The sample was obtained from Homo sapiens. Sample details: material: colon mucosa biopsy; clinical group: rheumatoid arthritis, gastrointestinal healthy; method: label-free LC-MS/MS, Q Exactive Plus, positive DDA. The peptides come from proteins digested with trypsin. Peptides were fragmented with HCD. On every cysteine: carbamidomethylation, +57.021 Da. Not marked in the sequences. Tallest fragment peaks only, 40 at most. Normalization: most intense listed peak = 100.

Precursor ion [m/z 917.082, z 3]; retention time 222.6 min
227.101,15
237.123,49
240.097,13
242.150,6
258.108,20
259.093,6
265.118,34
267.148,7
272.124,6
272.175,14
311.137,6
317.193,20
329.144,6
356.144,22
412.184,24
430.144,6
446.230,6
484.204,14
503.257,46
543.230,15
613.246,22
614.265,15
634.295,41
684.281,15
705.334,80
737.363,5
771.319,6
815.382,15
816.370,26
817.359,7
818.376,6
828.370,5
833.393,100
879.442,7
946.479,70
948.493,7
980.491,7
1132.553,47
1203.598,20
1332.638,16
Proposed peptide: TYFFSAESPEEQEAWIQAMGEAAR at M+1 (confidence 0.90)
Modifications: none
Elemental formula: C122H174N30O41S
Taxon: Homo sapiens
Order not shown by the fragments: T1-Y2, F4-Q12, A22-R24
Peaks accounted for: 227.101 is int(PE), 237.123 is a2, 240.097 is int(EQ-H2O), 242.150 is int(IQ), 258.108 is int(EQ), 259.093 is int(EE), 265.118 is b2, 272.124 is int(EAA), 311.137 is int(YF), 317.193 is y3, 329.144 is int(QEA), 356.144 is int(PEE), 412.184 is b3, 446.230 is y4, 484.204 is int(PEEQ), 503.257 is y5, 613.246 is int(PEEQE), 634.295 is y6, 684.281 is int(PEEQEA), 705.334 is y7, 815.382 is y8-H2O, 816.370 is y8-NH3, 833.393 is y8, 946.479 is y9, 1132.553 is y10, 1203.598 is y11, 1332.638 is y12